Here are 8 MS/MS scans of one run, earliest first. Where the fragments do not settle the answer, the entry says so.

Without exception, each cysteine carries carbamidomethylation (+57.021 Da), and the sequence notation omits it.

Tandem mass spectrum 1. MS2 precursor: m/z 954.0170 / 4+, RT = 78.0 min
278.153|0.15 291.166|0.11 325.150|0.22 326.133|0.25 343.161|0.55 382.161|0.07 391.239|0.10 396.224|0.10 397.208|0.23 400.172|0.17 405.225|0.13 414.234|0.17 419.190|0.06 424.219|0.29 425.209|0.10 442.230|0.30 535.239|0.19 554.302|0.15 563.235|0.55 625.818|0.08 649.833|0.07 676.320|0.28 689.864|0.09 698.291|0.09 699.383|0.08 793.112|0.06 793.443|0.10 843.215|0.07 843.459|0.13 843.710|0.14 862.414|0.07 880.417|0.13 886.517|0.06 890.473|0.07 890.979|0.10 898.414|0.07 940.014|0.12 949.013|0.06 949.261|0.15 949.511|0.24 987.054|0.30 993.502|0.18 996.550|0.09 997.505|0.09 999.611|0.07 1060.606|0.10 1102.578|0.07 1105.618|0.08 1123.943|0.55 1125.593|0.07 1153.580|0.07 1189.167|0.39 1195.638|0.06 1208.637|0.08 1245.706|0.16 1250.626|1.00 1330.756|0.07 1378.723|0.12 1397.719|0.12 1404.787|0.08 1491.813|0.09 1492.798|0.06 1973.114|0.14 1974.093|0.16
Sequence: QVDVPSFSGSFGILPAHVPTLAVLKPGVVTVYEDSGK picked at isotope +2 (prob. 90%)
Mods: none; Observed mass: 3812.039 Da (M+2 peak)
Assignments: {"291.166": "y3", "325.150": "b3-H2O", "326.133": "b3-NH3", "343.161": "b3", "405.225": "PAHV internal", "414.234": "a4", "424.219": "b4-H2O", "425.209": "b4-NH3", "442.230": "b4", "535.239": "y5", "625.818": "y12 2+", "689.864": "y13 2+", "698.291": "y6", "793.112": "y23 3+", "793.443": "y23 3+ iso1", "880.417": "y8-H2O", "898.414": "y8", "949.013": "prec-H2O 4+", "949.261": "prec-NH3 4+", "949.511": "prec-NH3 4+ iso1", "987.054": "y19 2+", "1102.578": "b22-NH3 2+", "1123.943": "y33 3+", "1153.580": "y11", "1189.167": "y23 2+", "1208.637": "b24-NH3 2+", "1245.706": "y24 2+", "1250.626": "y12", "1330.756": "y26 2+", "1378.723": "y13", "1491.813": "y14", "1973.114": "y19"}

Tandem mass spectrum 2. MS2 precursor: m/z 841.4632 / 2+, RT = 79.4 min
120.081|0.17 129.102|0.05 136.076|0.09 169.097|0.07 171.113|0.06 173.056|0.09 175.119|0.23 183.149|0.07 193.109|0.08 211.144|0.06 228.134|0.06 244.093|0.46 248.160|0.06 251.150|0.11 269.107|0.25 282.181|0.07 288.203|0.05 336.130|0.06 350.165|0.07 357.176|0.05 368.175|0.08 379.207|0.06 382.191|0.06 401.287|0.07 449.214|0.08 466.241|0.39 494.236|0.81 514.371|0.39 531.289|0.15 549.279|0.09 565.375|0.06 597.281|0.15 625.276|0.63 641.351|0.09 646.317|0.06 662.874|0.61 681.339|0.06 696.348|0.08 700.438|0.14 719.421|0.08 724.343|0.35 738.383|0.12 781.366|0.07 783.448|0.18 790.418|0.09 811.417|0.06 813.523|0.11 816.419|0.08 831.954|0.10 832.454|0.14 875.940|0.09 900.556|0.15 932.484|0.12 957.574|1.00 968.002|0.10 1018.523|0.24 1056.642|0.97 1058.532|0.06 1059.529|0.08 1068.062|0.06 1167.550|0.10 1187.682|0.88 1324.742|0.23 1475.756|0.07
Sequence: DGALHMVGSLADILLR picked at isotope +1 (prob. 99%)
Mods: none; Observed mass: 1680.912 Da (M+1 peak)
Assignments: {"173.056": "b2", "175.119": "y1", "244.093": "b3", "251.150": "LH internal", "269.107": "HM internal", "288.203": "y2", "357.176": "b4", "368.175": "HMV internal", "379.207": "GALH internal", "382.191": "LHM internal", "401.287": "y3", "466.241": "a5", "494.236": "b5", "514.371": "y4", "597.281": "a6", "625.276": "b6", "662.874": "y12 2+", "696.348": "a7", "700.438": "y6", "719.421": "y13 2+", "724.343": "b7", "781.366": "b8", "783.448": "y15 2+", "813.523": "y7", "831.954": "prec-H2O 2+", "832.454": "prec-NH3 2+", "900.556": "y8", "957.574": "y9", "1056.642": "y10", "1167.550": "b12", "1187.682": "y11", "1324.742": "y12"}

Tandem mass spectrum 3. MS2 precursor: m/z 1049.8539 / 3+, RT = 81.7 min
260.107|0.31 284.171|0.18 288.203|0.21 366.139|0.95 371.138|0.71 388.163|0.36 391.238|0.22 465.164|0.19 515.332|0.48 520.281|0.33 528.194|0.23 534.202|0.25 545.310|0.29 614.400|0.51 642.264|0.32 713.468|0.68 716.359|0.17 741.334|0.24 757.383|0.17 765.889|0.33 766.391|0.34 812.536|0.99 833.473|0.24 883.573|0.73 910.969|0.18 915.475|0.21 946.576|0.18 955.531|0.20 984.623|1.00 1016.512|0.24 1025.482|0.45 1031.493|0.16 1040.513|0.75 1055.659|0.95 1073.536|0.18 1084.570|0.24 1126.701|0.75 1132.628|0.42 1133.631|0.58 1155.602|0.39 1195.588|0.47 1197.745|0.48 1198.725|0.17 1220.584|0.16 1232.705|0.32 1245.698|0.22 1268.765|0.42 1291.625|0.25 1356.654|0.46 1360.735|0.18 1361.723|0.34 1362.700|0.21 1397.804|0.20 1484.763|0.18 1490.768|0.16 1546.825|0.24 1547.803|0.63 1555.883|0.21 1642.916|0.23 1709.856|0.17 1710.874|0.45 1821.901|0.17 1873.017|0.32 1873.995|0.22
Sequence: KPGQNYNITGPFNVMSEIAEATSAILDHK picked at isotope +2 (prob. 65%); KPGQNYNITGPFN[+0.9840]VMSEIAEATSAILDHK picked at isotope +1 (prob. 20%)
Observed mass: 3146.540 Da (M+2 peak)
Assignments, assuming the first: {"284.171": "y2", "716.359": "b13 2+", "757.383": "b14-NH3 2+", "765.889": "b14 2+", "766.391": "b14 2+ iso1", "915.475": "b8", "955.531": "y9", "1016.512": "b9", "1031.493": "b19 2+", "1073.536": "b10", "1084.570": "y10", "1155.602": "y11", "1484.763": "y14"}

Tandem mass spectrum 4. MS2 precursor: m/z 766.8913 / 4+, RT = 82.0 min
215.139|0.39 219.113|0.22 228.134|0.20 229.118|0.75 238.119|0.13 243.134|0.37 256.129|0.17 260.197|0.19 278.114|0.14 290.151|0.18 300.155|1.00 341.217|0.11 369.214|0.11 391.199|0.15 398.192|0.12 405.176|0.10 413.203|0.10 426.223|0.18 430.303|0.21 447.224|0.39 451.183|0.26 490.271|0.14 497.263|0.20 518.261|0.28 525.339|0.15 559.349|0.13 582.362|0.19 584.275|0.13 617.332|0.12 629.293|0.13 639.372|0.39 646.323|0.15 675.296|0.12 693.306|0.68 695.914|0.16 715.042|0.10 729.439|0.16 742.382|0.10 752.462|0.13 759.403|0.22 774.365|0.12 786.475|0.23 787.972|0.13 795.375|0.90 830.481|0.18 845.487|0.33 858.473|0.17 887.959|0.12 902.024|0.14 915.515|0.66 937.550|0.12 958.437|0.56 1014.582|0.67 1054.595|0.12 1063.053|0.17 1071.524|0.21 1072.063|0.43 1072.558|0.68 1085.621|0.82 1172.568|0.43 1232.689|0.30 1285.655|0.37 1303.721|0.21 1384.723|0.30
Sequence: LESTFDVQPGTIYNIVLTLYPNHGQDK picked at isotope +2 (prob. 80%); LESTFDVQ[+0.9840]PGTIYNIVLTLYPNHGQDK picked at isotope +1 (prob. 10%)
Observed mass: 3063.536 Da (M+2 peak)
Assignments, assuming the first: {"215.139": "a2", "238.119": "PGT-H2O internal", "243.134": "b2", "256.129": "PGT internal", "369.214": "PGTI internal", "391.199": "IYN internal", "398.192": "y7 2+", "413.203": "b4-H2O", "447.224": "y4", "451.183": "STFD internal", "584.275": "y5", "646.323": "PGTIYN internal", "675.296": "b6-H2O", "693.306": "b6", "715.042": "y19 3+", "774.365": "b7-H2O", "795.375": "y7", "887.959": "y15 2+", "958.437": "y8", "1063.053": "y19-H2O 2+", "1071.524": "y9", "1072.063": "y19 2+", "1072.558": "y19 2+ iso1", "1172.568": "y10", "1285.655": "y11", "1384.723": "y12"}

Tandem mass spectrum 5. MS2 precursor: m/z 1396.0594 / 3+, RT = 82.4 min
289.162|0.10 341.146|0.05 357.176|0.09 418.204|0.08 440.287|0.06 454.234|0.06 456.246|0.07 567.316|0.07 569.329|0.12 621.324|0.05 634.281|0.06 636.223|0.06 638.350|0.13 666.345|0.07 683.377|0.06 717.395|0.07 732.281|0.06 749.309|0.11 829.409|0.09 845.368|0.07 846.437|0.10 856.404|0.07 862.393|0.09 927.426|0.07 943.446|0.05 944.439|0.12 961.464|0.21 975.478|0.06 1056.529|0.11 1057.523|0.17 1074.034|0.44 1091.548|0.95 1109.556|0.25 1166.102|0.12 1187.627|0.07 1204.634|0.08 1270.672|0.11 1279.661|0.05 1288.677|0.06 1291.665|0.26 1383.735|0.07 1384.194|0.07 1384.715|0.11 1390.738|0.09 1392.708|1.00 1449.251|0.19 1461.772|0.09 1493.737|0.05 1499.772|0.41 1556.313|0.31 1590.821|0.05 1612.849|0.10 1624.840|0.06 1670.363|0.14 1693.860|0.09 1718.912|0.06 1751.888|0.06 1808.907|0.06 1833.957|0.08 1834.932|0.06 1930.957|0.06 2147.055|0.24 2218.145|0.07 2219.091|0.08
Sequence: LVINENYDIITLPENILAPTDDKEAVSIPNYSLVENR picked at isotope +1 (prob. 99%)
Mods: none; Observed mass: 4185.156 Da (M+1 peak)
Assignments: {"289.162": "y2", "341.146": "PEN internal", "357.176": "INE internal", "418.204": "y3", "440.287": "b4", "456.246": "VINE internal", "567.316": "PENIL internal", "569.329": "b5", "638.350": "PENILA internal", "666.345": "b6-NH3", "683.377": "b6", "717.395": "y6", "829.409": "b7-NH3", "846.437": "b7", "943.446": "b8-H2O", "944.439": "b8-NH3", "961.464": "b8", "1056.529": "b9-H2O", "1057.523": "b9-NH3", "1074.034": "y19 2+", "1091.548": "y9", "1109.556": "y20 2+", "1166.102": "y21 2+", "1187.627": "b10", "1204.634": "y10", "1270.672": "b11-H2O", "1279.661": "y23 2+", "1288.677": "b11", "1291.665": "y11", "1384.194": "y25-NH3 2+", "1390.738": "y12", "1392.708": "y25 2+", "1449.251": "y26 2+", "1461.772": "y13", "1499.772": "y27 2+", "1556.313": "y28 2+", "1590.821": "y14", "1612.849": "y29 2+", "1670.363": "y30 2+", "1718.912": "y15", "1751.888": "y31 2+", "1808.907": "y32 2+", "1930.957": "y17-H2O", "2147.055": "y19"}

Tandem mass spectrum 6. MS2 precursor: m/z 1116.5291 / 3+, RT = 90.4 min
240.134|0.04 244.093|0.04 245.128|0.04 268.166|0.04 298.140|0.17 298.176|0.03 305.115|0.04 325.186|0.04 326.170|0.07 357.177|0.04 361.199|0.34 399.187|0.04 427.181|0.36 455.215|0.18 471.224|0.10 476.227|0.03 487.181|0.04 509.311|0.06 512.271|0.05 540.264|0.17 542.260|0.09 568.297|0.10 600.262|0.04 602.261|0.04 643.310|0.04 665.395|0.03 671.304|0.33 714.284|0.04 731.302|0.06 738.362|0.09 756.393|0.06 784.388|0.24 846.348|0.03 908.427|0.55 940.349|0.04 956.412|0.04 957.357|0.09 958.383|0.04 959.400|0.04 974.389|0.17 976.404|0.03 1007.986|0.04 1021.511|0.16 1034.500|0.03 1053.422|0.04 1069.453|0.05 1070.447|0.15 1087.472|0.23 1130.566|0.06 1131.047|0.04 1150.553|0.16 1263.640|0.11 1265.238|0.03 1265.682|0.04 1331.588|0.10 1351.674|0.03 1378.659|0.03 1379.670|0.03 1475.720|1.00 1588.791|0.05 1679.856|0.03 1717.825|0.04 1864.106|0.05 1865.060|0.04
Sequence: MDLQNENEIPFPEAEIPDIELPTSFDWR picked at isotope +2 (prob. 99%)
Mods: none; Observed mass: 3346.565 Da (M+2 peak)
Assignments: {"244.093": "NE internal", "245.128": "PF internal", "298.140": "PEA internal", "326.170": "IPD internal", "357.177": "DLQ internal", "361.199": "y2", "427.181": "PEAE internal", "455.215": "EIPD internal", "471.224": "PFPE internal", "476.227": "y3", "487.181": "NENE internal", "540.264": "PEAEI internal", "542.260": "PFPEA internal", "568.297": "PDIEL internal", "602.261": "b5", "671.304": "PFPEAE internal", "731.302": "b6", "738.362": "y12 2+", "908.427": "y7", "957.357": "b8-NH3", "974.389": "b8", "1007.986": "y17 2+", "1021.511": "y8", "1069.453": "b9-H2O", "1070.447": "b9-NH3", "1087.472": "b9", "1150.553": "y9", "1263.640": "y10", "1331.588": "b11", "1378.659": "y11", "1379.670": "y11 iso1", "1475.720": "y12", "1588.791": "y13"}

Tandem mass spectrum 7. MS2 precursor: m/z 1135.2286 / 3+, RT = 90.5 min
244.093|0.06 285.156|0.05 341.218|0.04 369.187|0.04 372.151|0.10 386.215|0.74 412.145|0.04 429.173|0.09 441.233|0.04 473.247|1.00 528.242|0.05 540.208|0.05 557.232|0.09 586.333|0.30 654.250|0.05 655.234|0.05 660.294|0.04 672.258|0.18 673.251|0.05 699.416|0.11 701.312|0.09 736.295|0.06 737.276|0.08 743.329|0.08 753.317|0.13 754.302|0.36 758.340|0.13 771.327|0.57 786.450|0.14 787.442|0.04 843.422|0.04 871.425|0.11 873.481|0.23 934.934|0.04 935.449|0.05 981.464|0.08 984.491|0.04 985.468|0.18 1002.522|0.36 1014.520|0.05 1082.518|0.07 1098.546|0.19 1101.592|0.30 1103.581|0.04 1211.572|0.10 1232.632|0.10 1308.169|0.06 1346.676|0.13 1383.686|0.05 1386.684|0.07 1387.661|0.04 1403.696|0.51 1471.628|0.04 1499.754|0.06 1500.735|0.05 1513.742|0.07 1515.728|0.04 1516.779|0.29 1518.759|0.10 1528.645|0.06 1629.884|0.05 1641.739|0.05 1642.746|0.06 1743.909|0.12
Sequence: NEQGQDVPLTEM[+15.9949]EGINILGNMVESSILSPNR picked at isotope +3 (prob. 90%)
Mods: oxidation on M12; Observed mass: 3402.664 Da (M+3 peak)
Assignments: {"244.093": "b2", "285.156": "y5-NH3 2+", "341.218": "INI internal", "369.187": "y3-NH3", "372.151": "b3", "386.215": "y3", "412.145": "b4-NH3", "429.173": "b4", "441.233": "PLTE internal", "473.247": "y4", "540.208": "b5-NH3", "557.232": "b5", "586.333": "y5", "654.250": "b6-H2O", "655.234": "b6-NH3", "672.258": "b6", "699.416": "y6", "743.329": "a7", "753.317": "b7-H2O", "754.302": "b7-NH3", "771.327": "b7", "786.450": "y7", "873.481": "y8", "981.464": "b9", "1002.522": "y9", "1082.518": "b10", "1101.592": "y10", "1232.632": "y11", "1346.676": "y12", "1403.696": "y13", "1499.754": "y14-NH3", "1516.779": "y14", "1743.909": "y16"}

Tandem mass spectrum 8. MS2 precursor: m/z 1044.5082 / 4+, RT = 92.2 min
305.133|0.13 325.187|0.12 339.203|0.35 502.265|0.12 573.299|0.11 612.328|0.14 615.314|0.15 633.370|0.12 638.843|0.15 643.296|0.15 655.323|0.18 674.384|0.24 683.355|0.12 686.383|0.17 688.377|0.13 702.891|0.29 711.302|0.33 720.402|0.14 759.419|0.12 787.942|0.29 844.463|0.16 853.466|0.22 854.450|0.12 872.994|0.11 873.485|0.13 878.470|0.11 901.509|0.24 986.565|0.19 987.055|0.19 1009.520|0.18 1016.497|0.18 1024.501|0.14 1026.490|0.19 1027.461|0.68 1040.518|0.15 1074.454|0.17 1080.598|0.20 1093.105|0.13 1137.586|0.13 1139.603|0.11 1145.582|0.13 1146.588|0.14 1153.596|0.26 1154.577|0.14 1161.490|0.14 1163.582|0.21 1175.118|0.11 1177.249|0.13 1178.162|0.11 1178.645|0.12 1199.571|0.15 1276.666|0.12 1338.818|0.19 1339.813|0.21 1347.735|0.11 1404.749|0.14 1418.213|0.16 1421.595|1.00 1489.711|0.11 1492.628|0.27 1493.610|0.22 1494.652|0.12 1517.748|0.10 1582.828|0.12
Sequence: LTDTGAINYTIIVSATASDAAP[+15.9949]LQYLAPYSGCAMGEFFR picked at isotope +3 (prob. 35%); other (prob. 65%)
Observed mass: 4174.004 Da (M+3 peak)
Assignments: {"655.323": "y5", "711.302": "y12 2+", "1074.454": "y9", "1145.582": "b11-H2O", "1146.588": "b11-NH3", "1161.490": "y10", "1163.582": "b11", "1276.666": "b12", "1421.595": "y12", "1492.628": "y13"}

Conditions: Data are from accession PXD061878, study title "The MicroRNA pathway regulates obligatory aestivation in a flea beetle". The sample was prepared from Psylliodes chrysocephalus. Experimental condition: material: whole body, adult females (pool of 4). The protease used was trypsin. MS2 spectra: HCD, acquired on Q Exactive.